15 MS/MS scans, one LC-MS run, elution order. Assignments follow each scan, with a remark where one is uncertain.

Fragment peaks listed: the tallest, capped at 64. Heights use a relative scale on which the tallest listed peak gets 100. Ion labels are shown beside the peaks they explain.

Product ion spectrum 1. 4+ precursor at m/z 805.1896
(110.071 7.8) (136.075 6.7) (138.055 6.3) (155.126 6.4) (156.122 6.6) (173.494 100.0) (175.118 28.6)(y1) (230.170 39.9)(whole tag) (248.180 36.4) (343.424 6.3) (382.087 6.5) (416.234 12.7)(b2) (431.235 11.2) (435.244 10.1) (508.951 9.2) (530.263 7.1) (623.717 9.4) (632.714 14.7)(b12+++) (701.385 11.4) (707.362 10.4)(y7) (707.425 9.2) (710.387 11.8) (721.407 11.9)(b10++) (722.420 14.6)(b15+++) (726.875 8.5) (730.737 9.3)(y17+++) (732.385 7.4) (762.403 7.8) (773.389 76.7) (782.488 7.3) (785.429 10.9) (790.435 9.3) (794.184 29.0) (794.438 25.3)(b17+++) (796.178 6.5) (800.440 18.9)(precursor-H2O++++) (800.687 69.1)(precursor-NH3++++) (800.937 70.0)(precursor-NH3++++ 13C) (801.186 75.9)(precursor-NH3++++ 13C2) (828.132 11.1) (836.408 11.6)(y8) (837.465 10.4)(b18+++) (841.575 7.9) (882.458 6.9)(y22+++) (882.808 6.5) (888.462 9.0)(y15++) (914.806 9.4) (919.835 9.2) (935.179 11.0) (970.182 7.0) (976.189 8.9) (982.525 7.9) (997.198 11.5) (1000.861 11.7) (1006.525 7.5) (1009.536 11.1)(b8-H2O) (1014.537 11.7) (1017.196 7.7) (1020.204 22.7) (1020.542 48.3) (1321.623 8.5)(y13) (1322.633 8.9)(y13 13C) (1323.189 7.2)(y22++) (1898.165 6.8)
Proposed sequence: [+229.1629]-ADRPATGEGK[+229.1629]PK[+229.1629]PATSEEASSTSVR isolated at M+1 (fair, 80%); else something unlisted (speculative, 20%)

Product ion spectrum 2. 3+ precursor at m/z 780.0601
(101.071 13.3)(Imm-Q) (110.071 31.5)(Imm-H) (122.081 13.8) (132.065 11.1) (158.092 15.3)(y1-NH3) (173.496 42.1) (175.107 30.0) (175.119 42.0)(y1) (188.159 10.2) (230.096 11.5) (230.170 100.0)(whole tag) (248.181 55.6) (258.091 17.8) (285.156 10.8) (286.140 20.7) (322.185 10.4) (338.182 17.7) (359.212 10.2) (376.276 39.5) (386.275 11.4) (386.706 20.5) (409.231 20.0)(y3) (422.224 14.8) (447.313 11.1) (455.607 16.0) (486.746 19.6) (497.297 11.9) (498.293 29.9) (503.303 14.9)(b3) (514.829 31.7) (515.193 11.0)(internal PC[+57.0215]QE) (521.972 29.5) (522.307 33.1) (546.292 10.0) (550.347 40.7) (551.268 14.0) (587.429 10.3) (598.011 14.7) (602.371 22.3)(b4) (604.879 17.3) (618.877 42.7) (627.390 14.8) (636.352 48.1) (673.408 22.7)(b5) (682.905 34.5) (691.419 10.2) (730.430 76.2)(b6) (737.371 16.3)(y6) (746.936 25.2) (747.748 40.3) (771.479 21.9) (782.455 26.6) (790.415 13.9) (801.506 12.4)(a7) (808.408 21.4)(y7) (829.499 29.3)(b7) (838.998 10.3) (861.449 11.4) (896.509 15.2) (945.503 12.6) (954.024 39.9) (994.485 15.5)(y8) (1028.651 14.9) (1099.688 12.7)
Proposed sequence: [+229.1629]-ATTVAGVPC[+57.0215]QEWAAQEPHR isolated at M+1 (firm, 99%)
Modified residues: a TMT 6/10/11-plex tag on the N-terminus and carbamidomethylation on C9

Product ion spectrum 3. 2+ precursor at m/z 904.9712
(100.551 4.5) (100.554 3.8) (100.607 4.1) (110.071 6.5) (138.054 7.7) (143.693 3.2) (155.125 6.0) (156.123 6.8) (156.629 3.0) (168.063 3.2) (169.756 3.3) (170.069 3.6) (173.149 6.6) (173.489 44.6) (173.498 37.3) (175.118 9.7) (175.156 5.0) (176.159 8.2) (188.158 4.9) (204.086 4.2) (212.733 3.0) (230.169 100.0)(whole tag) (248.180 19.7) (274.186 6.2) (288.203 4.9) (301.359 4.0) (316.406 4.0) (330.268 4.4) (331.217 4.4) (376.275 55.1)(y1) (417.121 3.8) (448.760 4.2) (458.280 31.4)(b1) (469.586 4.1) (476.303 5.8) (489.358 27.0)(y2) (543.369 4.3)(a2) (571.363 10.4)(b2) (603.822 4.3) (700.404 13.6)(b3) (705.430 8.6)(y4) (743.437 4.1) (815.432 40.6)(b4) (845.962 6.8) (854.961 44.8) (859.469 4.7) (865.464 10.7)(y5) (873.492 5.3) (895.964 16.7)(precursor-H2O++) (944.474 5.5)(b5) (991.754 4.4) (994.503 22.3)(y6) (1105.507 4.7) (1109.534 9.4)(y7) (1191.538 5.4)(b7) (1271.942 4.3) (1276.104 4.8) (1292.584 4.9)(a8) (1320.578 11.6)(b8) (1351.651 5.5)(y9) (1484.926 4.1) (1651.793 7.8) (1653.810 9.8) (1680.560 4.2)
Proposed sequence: [+229.1629]-K[+100.0160]LEDEC[+57.0215]SELK[+229.1629] (good, 90%)
Modified residues: a TMT 6/10/11-plex tag on the N-terminus, succinylation on K1, carbamidomethylation on C6 and a TMT 6/10/11-plex tag on K10

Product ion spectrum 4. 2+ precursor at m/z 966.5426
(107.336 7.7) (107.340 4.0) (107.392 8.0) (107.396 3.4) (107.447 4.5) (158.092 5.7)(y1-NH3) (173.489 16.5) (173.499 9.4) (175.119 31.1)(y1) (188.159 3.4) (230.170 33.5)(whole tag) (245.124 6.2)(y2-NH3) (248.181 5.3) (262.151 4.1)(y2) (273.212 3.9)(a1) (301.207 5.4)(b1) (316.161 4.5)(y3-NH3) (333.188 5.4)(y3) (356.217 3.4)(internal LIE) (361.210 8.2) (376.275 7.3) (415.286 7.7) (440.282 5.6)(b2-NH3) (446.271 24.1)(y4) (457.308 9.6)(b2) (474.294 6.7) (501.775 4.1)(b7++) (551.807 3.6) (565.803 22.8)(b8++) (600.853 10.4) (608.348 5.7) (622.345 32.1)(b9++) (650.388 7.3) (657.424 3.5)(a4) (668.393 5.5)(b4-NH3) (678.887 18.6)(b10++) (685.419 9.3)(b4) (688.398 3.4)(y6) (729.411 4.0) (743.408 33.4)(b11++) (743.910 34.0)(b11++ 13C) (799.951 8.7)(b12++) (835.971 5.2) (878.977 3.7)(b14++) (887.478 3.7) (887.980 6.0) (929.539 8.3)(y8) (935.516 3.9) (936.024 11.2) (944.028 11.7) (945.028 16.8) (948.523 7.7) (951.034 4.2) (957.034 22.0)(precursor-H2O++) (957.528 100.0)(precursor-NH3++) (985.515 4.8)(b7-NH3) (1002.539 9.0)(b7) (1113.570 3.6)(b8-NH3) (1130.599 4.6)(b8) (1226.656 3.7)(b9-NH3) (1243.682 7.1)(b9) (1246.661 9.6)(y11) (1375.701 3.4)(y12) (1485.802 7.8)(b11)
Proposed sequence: [+229.1629]-ARVESTEQLIEIASR isolated at M+1 (firm, 99%)
Modified residues: a TMT 6/10/11-plex tag on the N-terminus

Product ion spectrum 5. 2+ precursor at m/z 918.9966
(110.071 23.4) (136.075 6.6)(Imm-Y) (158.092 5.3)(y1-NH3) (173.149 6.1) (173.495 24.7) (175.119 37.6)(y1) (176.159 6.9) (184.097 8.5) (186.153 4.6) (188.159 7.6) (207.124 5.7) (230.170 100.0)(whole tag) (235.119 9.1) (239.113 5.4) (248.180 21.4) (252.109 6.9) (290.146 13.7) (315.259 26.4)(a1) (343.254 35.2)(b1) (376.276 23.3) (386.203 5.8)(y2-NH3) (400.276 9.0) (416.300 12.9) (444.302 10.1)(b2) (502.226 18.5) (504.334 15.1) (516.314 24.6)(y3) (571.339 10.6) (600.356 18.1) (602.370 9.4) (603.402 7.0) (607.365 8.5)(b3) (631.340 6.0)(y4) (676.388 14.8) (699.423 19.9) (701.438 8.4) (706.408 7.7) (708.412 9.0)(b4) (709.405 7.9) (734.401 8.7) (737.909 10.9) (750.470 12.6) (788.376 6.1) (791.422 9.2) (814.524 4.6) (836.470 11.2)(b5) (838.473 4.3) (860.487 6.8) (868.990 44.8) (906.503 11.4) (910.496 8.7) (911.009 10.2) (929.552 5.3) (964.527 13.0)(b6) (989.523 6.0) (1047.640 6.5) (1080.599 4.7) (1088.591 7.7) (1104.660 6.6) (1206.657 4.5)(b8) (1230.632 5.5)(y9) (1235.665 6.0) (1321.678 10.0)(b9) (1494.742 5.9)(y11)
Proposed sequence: [+229.1629]-LTYTQQLEDLK[+100.0160]R (good, 90%)
Modified residues: a TMT 6/10/11-plex tag on the N-terminus and succinylation on K11

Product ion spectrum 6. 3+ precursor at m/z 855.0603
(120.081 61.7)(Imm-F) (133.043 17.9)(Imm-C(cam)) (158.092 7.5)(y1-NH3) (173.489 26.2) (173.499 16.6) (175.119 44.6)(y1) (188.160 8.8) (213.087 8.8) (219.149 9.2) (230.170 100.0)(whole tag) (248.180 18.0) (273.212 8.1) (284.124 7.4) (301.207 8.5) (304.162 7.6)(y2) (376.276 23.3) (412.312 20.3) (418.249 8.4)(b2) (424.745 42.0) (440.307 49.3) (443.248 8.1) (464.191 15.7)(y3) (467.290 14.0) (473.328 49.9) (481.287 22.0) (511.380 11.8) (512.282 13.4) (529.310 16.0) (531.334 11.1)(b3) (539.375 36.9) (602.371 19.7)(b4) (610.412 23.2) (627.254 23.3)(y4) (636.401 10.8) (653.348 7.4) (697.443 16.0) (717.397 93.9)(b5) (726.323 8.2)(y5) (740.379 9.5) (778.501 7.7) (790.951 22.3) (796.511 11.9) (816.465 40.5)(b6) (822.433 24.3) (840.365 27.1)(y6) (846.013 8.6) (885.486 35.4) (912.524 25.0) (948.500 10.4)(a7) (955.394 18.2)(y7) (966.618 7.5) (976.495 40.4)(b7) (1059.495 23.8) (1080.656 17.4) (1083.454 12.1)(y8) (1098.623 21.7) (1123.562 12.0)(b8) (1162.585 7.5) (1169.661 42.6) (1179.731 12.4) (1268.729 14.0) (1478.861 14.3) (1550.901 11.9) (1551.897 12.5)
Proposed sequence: [+229.1629]-TSLADVC[+57.0215]FVEEQN[+0.9840]NVYC[+57.0215]ER (good, 95%)
Modified residues: a TMT 6/10/11-plex tag on the N-terminus, carbamidomethylation on C7, deamidation on N13 and carbamidomethylation on C17

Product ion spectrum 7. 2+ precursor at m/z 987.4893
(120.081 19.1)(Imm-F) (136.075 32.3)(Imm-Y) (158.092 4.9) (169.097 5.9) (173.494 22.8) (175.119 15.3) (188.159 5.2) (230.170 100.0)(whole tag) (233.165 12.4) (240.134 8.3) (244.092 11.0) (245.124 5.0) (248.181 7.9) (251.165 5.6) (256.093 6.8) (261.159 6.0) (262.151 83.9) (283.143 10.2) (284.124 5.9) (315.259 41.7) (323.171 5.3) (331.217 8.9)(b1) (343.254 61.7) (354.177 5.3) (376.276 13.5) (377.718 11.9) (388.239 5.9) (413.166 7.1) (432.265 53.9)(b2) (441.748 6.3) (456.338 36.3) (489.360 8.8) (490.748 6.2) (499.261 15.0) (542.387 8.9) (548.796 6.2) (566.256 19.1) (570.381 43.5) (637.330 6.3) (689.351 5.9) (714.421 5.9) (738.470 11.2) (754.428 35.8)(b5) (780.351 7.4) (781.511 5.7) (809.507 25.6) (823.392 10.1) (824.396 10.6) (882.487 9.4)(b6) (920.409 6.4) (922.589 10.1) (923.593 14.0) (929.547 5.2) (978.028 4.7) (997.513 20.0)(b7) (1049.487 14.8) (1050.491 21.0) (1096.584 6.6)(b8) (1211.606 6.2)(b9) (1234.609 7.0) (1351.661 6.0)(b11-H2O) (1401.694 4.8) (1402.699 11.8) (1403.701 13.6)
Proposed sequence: [+229.1629]-TTPPQQDVDGTYFLY (firm, 99%)
Modified residues: a TMT 6/10/11-plex tag on the N-terminus

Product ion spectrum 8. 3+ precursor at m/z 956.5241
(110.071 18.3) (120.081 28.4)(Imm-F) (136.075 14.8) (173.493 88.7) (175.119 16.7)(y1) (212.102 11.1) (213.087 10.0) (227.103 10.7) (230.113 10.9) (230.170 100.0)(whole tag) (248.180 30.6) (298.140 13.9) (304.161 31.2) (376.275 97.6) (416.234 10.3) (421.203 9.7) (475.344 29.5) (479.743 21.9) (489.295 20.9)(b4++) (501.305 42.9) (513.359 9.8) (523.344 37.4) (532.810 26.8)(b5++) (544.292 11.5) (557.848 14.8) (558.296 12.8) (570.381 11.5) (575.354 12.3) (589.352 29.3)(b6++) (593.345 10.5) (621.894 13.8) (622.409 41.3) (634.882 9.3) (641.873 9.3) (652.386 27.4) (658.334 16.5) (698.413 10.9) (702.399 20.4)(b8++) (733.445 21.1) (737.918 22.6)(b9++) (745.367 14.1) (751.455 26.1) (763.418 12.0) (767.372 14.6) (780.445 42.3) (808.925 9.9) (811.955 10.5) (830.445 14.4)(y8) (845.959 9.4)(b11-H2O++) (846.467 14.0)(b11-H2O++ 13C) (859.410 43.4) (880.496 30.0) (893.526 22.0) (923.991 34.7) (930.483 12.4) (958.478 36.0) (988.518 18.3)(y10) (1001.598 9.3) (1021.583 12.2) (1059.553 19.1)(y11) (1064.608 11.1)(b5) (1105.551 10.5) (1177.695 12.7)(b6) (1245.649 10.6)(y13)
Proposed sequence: [+229.1629]-K[+229.1629]NFESLPEAFSVASAAAALSQNR isolated at M+1 (good, 90%)
Modified residues: a TMT 6/10/11-plex tag on the N-terminus and a TMT 6/10/11-plex tag on K1

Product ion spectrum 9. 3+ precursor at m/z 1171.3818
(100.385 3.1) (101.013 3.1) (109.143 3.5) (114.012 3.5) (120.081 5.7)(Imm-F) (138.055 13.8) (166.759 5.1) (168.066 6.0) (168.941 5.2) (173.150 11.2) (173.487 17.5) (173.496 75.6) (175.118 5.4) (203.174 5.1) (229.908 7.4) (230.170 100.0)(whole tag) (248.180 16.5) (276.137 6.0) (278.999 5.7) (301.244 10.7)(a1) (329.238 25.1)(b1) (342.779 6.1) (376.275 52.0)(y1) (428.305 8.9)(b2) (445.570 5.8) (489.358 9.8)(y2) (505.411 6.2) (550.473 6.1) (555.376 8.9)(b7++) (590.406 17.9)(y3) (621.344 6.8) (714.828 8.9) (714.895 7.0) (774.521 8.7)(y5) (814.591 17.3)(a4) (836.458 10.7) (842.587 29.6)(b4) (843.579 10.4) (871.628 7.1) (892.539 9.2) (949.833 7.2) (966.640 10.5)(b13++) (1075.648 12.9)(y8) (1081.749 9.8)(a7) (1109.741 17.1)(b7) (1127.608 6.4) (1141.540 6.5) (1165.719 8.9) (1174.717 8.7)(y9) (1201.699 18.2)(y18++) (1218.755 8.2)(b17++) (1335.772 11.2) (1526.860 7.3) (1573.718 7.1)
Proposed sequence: [+229.1629]-VVGK[+229.1629]PGIPTGPIK[+229.1629]FEEVTAEAITLK[+229.1629] isolated at M+1 (good, 90%)
Modified residues: a TMT 6/10/11-plex tag on the N-terminus, a TMT 6/10/11-plex tag on K4, a TMT 6/10/11-plex tag on K13 and a TMT 6/10/11-plex tag on K25

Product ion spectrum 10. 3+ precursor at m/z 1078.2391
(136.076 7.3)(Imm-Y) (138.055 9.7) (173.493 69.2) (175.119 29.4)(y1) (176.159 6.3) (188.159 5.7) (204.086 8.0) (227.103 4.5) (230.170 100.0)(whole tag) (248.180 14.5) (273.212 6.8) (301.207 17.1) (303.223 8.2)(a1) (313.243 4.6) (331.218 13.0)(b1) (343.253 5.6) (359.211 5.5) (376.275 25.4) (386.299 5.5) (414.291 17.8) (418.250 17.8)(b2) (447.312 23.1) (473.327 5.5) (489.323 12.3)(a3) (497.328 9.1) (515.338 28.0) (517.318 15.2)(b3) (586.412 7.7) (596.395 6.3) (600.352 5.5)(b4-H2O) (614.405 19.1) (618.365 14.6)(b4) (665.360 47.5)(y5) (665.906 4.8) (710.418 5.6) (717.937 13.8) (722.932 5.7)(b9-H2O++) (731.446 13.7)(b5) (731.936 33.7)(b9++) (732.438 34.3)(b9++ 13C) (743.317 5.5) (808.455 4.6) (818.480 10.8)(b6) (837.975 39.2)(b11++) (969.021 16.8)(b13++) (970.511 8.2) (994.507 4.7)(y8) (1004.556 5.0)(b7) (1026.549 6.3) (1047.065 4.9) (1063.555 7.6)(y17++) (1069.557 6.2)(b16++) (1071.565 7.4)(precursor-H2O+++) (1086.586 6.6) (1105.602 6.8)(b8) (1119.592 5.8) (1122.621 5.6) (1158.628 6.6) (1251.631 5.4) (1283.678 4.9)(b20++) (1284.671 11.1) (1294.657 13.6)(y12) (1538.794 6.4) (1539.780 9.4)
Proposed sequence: [+229.1629]-TSVTLSWTK[+229.1629]PDFDGGSVITDYVVER isolated at M+2 (firm, 99%)
Modified residues: a TMT 6/10/11-plex tag on the N-terminus and a TMT 6/10/11-plex tag on K9

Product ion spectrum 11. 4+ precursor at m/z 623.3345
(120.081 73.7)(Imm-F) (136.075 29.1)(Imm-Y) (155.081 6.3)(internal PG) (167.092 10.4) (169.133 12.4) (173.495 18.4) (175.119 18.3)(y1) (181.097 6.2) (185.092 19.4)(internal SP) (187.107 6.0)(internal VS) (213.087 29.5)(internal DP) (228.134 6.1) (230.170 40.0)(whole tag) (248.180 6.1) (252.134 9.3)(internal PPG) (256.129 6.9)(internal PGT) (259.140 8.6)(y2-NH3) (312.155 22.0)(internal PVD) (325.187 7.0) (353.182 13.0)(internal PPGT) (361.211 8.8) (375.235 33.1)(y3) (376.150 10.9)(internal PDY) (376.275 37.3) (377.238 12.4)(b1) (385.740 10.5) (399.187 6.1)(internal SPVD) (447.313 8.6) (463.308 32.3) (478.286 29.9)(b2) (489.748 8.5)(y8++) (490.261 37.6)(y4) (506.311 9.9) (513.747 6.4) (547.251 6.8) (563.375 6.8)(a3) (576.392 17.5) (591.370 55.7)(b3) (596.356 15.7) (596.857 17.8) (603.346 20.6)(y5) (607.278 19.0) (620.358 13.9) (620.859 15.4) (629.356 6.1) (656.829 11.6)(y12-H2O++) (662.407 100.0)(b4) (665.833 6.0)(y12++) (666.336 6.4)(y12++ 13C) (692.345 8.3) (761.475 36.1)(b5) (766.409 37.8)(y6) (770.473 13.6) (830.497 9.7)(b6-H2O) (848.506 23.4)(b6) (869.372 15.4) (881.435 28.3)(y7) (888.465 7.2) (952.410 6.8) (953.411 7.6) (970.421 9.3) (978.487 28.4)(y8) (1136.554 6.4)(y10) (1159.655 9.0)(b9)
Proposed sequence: [+229.1629]-FTLAVSPVDPPGTPDYIDVTR isolated at M+1 (firm, 99%)
Modified residues: a TMT 6/10/11-plex tag on the N-terminus

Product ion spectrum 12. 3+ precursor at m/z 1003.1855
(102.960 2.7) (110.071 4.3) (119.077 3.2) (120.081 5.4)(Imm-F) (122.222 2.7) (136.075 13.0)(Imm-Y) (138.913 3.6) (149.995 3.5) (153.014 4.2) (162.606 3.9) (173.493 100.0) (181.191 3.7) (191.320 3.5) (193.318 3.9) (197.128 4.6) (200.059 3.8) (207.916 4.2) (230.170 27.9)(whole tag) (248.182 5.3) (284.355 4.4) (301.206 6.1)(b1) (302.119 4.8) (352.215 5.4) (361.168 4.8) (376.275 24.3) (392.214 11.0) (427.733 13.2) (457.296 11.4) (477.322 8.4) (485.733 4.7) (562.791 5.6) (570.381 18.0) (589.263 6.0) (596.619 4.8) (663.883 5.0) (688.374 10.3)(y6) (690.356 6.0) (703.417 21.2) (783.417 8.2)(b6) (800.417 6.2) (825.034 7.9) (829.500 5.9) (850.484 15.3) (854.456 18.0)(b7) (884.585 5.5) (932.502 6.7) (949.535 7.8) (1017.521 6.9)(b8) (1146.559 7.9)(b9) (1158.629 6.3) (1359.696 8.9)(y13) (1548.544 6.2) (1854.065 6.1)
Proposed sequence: [+229.1629]-APGNVDAYEIQFIPTTEGVSPPFTAR isolated at M+1 (good, 90%)
Modified residues: a TMT 6/10/11-plex tag on the N-terminus

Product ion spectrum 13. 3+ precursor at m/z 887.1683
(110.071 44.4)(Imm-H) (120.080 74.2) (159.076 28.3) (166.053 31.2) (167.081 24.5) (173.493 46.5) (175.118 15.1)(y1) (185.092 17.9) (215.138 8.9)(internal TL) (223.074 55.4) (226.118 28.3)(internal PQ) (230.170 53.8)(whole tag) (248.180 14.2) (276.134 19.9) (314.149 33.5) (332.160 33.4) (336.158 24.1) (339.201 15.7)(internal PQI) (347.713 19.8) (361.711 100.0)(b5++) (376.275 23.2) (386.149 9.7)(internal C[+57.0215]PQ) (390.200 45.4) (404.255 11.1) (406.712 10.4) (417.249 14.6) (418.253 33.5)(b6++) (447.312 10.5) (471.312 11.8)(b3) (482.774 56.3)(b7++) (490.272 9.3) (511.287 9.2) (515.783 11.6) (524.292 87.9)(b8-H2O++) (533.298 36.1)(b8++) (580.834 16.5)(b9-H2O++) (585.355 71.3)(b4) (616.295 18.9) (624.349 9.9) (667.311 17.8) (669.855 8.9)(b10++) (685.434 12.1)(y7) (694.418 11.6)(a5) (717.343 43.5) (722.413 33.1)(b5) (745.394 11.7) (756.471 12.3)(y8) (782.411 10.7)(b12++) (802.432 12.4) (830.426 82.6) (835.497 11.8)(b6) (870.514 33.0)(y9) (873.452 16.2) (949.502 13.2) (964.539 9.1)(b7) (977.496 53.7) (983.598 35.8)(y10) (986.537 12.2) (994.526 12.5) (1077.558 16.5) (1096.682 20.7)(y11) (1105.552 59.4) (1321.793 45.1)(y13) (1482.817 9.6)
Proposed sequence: [+229.1629]-VAANHLETLC[+57.0215]PQIINAALALAAR (firm, 99%)
Modified residues: a TMT 6/10/11-plex tag on the N-terminus and carbamidomethylation on C10

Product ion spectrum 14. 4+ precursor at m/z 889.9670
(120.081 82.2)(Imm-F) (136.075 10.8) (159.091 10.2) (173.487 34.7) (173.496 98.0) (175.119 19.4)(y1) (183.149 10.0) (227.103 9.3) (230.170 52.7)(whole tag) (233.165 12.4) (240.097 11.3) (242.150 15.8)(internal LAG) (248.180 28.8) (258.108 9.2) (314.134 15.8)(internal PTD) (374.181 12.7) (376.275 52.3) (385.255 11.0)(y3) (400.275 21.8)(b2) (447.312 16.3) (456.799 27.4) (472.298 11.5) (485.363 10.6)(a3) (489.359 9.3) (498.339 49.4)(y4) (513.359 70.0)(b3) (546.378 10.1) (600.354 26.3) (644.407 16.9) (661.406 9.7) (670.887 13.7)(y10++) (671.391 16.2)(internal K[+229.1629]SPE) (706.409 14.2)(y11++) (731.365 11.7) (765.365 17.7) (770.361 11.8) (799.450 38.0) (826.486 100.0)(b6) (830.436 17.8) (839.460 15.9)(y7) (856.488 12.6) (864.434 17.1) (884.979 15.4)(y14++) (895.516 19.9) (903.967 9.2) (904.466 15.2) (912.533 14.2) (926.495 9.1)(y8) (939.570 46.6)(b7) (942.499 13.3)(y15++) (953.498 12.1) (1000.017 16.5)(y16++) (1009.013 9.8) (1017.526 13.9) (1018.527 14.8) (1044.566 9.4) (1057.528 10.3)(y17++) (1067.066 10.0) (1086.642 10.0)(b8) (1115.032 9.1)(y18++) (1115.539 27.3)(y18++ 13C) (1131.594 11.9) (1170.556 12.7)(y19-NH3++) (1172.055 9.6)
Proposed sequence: [+229.1629]-GIIPTDLFLQDDDDDELAGK[+229.1629]SPEDLPLR isolated at M+1 (firm, 98%)
Modified residues: a TMT 6/10/11-plex tag on the N-terminus and a TMT 6/10/11-plex tag on K20

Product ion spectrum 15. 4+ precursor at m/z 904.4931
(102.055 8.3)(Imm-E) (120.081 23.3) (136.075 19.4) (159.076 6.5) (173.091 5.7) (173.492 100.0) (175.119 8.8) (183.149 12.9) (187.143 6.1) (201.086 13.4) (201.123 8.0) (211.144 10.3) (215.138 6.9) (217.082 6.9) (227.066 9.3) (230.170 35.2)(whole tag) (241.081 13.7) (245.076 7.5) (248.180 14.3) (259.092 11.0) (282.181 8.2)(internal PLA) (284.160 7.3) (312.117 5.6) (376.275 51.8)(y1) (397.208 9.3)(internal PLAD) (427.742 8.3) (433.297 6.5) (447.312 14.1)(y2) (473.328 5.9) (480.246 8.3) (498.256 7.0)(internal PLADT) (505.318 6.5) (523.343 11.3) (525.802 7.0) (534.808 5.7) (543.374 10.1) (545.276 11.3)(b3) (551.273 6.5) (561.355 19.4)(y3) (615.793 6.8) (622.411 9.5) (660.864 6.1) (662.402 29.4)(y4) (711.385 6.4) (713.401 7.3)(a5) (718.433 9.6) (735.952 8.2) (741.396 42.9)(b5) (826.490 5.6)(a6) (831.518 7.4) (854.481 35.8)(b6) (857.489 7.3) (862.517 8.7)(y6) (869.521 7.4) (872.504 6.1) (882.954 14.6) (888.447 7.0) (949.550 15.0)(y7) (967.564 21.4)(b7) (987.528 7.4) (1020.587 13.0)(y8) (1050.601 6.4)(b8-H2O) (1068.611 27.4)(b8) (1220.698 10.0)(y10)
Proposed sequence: [+229.1629]-EEGPVILTPLADTIAEEGDTISLASSITNAK[+229.1629] isolated at M+1 (good, 90%)
Modified residues: a TMT 6/10/11-plex tag on the N-terminus and a TMT 6/10/11-plex tag on K31

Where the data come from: This one is from Sus scrofa domesticus. The study asks how low cumulative doses of doxorubicin affect the myocardium of pigs with pre-existing left ventricular pressure overload from aortic banding. Sixteen pigs were split into control, doxorubicin, banding and banding plus doxorubicin groups, and the heart tissue was analysed by TMT10plex quantitative proteomics, with groups mixed within each multiplex run. Myocardial proteins were digested with trypsin on 30K filters and labelled with TMT10plex. Peptides were separated on a 50 cm C18 nano-column with a 300 min gradient and analysed on an Orbitrap Fusion by DDA with HCD fragmentation. The peptides result from digestion with trypsin. The spectra come from Orbitrap Fusion, and fragmentation was by HCD.